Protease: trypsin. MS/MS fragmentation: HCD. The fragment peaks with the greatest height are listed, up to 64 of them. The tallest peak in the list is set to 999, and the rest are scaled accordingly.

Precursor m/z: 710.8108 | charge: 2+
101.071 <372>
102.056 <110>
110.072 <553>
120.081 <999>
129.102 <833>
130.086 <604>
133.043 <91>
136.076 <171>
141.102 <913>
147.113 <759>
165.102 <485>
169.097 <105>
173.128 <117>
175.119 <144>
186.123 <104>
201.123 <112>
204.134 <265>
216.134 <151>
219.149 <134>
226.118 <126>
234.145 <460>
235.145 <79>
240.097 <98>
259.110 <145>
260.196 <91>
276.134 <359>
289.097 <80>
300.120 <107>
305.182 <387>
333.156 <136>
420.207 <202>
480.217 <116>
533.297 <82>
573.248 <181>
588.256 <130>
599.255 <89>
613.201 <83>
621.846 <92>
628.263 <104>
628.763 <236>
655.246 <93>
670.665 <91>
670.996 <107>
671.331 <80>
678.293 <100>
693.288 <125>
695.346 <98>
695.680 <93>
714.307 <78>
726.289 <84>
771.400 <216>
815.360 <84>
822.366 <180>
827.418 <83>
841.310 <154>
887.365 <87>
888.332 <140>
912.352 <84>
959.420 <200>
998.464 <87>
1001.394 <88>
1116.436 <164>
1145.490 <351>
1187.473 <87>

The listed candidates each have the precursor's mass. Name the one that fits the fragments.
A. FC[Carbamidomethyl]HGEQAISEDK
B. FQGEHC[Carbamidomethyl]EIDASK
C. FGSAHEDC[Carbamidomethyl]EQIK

(B)
Matches (b and y ions) = 1 for A, 16 for B and 2 for C.

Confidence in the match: high
What each peak is: 147.11 (y(1)); 234.15 (y(2)); 305.18 (y(3)); 420.21 (y(4)); 533.30 (y(5)); 822.37 (y(7)); 959.42 (y(8)); 480.22 (y(8)++); 1145.49 (y(10)); 573.25 (y(10)++); 276.13 (b(2)); 333.16 (b(3)); 599.26 (b(5)); 888.33 (b(7)); 1116.44 (b(9)); 1187.47 (b(10)); 129.10 (y(1)-H2O); 130.09 (y(1)-NH3); 216.13 (y(2)-H2O); 259.11 (b(2)-NH3); 101.07 (Q immonium); 102.06 (E immonium); 110.07 (H immonium); 120.08 (F immonium); 133.04 (C(cam) immonium)